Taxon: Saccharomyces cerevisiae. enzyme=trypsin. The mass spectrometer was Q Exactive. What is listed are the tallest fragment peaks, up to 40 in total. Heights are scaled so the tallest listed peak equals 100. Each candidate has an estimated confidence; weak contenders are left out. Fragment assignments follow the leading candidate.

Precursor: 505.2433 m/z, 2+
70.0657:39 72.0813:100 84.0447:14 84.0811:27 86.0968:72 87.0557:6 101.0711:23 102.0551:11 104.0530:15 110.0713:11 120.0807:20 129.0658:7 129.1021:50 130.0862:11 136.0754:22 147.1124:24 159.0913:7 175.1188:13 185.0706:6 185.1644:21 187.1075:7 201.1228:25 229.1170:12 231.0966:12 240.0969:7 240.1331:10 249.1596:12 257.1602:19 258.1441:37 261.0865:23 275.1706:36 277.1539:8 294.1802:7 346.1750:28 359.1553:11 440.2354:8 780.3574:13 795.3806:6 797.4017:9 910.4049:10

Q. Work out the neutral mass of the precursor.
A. First m/z − 1.00728, then × 2: 1008.472 Da.

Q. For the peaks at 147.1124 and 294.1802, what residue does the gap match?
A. A difference of 147.0678 is observed; it matches phenylalanine (F), residue mass 147.0684.

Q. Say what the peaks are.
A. 147.1124 = y1 +K | 294.1802 = y2 +F | 795.3806 = y7 | 910.4049 = y8 +D | 129.1021 = y1-H2O | 130.0862 = y1-NH3 | 277.1539 = y2-NH3 | 187.1075 = a2 | 240.1331 = internal GLS-H2O | 258.1441 = internal GLS | 72.0813 = immonium V | 84.0447 = immonium E-H2O | 84.0811 = immonium K-NH3 | 86.0968 = immonium L/I | 102.0551 = immonium E | 120.0807 = immonium F

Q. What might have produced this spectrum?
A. VDGLSEDFK 98%

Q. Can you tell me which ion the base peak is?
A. The signal at m/z 72.0813 is annotated immonium V: the immonium ion of valine.